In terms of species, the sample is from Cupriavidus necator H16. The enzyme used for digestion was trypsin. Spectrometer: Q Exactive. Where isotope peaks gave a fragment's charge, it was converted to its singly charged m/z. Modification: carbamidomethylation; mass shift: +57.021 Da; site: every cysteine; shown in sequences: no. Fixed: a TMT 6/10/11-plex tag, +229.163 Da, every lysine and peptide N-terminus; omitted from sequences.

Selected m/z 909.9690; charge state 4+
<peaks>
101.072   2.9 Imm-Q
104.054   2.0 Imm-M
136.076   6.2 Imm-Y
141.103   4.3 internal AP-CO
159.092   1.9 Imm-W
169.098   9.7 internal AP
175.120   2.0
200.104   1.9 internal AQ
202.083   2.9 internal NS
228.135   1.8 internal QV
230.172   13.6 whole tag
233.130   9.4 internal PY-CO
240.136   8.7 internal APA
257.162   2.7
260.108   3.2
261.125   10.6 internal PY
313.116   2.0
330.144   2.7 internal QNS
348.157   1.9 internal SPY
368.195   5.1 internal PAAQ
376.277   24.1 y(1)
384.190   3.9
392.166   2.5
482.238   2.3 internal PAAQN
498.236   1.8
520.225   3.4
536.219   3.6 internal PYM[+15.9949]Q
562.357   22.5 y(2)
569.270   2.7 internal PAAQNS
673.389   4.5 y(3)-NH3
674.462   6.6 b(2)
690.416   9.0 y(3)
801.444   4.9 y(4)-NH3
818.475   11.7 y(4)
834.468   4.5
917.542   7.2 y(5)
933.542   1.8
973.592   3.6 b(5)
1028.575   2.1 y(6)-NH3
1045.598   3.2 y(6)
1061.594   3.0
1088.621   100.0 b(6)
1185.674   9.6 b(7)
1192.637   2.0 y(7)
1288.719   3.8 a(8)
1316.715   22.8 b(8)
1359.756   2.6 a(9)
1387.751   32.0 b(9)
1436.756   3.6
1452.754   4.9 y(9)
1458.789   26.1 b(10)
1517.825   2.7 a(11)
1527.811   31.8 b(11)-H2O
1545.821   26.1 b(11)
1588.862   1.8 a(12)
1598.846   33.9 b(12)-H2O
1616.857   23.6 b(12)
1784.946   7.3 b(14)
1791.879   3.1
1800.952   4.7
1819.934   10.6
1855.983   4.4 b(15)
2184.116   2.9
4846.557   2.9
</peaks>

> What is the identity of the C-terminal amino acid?
Residue: lysine (K).

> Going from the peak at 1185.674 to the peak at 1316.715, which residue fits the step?
Peak-to-peak difference 131.041; matches methionine (M), residue mass 131.040.

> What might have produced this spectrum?
SKPMADPMAASAPAAQNSPYM[+15.9949]QVQQWK (prob. 99%)

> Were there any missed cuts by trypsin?
No, none.

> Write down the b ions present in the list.
b2, b5, b6, b7, b8, b9, b10, b11, b12, b14 and b15.

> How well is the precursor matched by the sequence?
Theoretical m/z 909.9700; mass error -1.0 ppm.

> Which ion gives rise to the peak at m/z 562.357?
The peak at m/z 562.357 is y(2): the last 2 residues (WK), charge 1+.